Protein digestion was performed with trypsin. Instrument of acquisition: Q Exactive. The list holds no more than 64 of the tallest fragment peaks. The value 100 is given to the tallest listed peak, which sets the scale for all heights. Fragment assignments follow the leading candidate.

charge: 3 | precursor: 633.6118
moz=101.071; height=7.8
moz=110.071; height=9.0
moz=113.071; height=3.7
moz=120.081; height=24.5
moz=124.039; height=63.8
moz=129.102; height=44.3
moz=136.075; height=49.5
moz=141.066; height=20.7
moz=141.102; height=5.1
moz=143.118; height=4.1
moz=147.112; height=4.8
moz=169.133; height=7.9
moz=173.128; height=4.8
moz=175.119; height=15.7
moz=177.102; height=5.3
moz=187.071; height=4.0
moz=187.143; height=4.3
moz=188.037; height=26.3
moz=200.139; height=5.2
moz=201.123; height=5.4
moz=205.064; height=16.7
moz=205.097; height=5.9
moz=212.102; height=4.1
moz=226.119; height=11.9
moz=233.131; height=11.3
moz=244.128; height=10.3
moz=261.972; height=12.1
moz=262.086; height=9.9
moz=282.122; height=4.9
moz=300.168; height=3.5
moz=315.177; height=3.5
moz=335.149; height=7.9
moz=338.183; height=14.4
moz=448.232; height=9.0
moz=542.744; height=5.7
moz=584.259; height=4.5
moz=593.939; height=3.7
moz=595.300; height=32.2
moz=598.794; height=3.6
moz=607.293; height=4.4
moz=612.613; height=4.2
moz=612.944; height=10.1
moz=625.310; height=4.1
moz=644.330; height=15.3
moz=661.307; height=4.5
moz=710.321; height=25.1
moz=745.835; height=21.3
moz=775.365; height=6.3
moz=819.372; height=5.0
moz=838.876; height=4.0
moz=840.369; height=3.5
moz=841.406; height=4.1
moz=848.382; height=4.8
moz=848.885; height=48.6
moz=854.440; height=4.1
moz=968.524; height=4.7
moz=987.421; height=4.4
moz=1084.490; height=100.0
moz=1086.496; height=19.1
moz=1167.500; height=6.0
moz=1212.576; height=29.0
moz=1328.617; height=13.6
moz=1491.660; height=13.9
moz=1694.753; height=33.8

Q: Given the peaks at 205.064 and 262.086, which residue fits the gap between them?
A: The difference is 57.022, which corresponds to glycine (G), residue mass 57.021.

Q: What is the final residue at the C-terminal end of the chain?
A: Arginine, symbol R.

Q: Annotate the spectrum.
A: {"175.119": "y1", "335.149": "y2", "448.232": "y3", "595.300": "y4", "710.321": "y5", "987.421": "y7", "1084.490": "y8", "542.744": "y8^2", "1212.576": "y9", "745.835": "y11^2", "819.372": "y12^2", "1694.753": "y13", "205.064": "b2", "262.086": "b3", "838.876": "y13-H2O^2", "141.066": "b2-CH4SO", "177.102": "GF-CO internal", "205.097": "GF internal", "212.102": "PN internal", "244.128": "DK internal", "120.081": "imm(F)", "136.075": "imm(Y)"}

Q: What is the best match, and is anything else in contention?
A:
  GM[+15.9949]GFYDKPNYDFIC[+57.0215]R	99%

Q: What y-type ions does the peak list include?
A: y1, y2, y3, y4, y5, y7, y8, y9, y11, y12 and y13.

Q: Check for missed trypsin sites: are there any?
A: None present.

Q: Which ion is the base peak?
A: m/z 1084.490 is due to y8, that is, the last 8 residues (PNYDFICR), charge 1+.

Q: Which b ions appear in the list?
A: b2 and b3.